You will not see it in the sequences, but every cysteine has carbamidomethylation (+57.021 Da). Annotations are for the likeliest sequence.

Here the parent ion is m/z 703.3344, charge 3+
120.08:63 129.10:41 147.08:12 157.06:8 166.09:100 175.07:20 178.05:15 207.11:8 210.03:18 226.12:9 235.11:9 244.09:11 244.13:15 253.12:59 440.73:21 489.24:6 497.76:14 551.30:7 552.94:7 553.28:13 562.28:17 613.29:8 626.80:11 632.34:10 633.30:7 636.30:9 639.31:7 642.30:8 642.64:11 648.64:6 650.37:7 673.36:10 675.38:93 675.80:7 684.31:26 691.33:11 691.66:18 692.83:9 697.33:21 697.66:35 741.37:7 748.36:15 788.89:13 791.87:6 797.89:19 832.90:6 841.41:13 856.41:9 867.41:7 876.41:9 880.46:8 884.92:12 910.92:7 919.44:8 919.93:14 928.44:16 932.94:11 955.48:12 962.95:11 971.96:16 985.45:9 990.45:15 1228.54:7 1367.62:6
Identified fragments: 166.09 [y1 +F], 253.12 [y2 +S], 613.29 [y6], 741.37 [y7 +K], 856.41 [y8 +D], 985.45 [y9 +E], 1228.54 [y11 +NE], 932.94 [y16^2+], 990.45 [y17^2+ +D], 244.13 [b2 +KD], 650.37 [b5 +LRH], 880.46 [b7 +TE], 440.73 [b7^2+], 497.76 [b8^2+ +N], 562.28 [b9^2+ +E], 626.80 [b10^2+ +E], 1367.62 [b11 +D], 684.31 [b11^2+], 748.36 [b12^2+ +K], 797.89 [b13^2+ +V], 841.41 [b14^2+ +S], 884.92 [b15^2+ +S], 928.44 [b16^2+ +S], 971.96 [b17^2+ +S], 235.11 [y2-H2O], 226.12 [b2-H2O], 489.24 [b8-NH3^2+], 553.28 [b9-H2O^2+], 675.80 [b11-NH3^2+], 788.89 [b13-H2O^2+], 832.90 [b14-NH3^2+], 919.44 [b16-H2O^2+], 919.93 [b16-NH3^2+], 962.95 [b17-H2O^2+], 697.33 [prec-H2O^3+], 697.66 [prec-NH3^3+], 147.08 [internal SS-CO], 157.06 [internal SS-H2O], 175.07 [internal SS], 244.09 [internal EN], 120.08 [F immonium]
Interpretation: KDLRHTENEEDKVSSSSF
Certainty: confident, 99%
Intensity explained: 68%
Bond coverage: 14 of 17
Protein match: Bifunctional coenzyme A synthase (COASY, Q13057)
Protein positions: 319-336
Taxon: Homo sapiens
Observed mass: 2106.981 Da
Residues whose order the peaks leave open: L3-H5, T6-E7

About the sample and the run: This one is from Homo sapiens. Sample details: material: prefrontal cortex, sarkosyl-insoluble filament extract; clinical group: FTLD-TDP type C; extract: sarkosyl-insoluble, chymotrypsin digest; fraction: 1. Digestion protease: chymotrypsin. The instrument was Q Exactive Plus, and the fragmentation method was HCD.